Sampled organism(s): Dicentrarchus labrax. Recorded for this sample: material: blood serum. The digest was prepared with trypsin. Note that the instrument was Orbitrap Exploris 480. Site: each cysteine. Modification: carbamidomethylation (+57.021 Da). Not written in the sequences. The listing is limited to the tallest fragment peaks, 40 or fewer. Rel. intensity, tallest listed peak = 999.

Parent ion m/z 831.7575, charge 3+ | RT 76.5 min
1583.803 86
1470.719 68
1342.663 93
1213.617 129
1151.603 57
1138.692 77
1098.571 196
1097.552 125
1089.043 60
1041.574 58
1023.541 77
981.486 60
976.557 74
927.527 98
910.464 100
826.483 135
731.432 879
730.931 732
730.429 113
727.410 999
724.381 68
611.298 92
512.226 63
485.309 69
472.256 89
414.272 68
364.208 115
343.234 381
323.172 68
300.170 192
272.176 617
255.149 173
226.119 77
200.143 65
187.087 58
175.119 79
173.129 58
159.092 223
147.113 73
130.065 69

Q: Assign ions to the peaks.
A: y1 +R (175.119), y6 (727.410), y6(2+) (364.208), y7 +V (826.483), y8 +T (927.527), y9 +N (1041.574), y11 +N(+0.98)G (1213.617), y12 +E (1342.663), y13 +Q (1470.719), y14 +L (1583.803), y20(2+) (1097.552), b2 +WI (300.170), b8 (910.464), b9 +L (1023.541), b10 +Q (1151.603), y20-NH3(2+) (1089.043), a2 (272.176), immonium W (159.092)

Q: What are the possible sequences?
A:
* WIMTAAHVLQEN(+0.98)GNTVPNEVLR | fairly high

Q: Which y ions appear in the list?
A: y1, y6, y7, y8, y9, y11, y12, y13, y14 and y20.

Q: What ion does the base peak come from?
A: The peak at m/z 727.410 is y6: the last 6 residues (PNEVLR), charge 1+.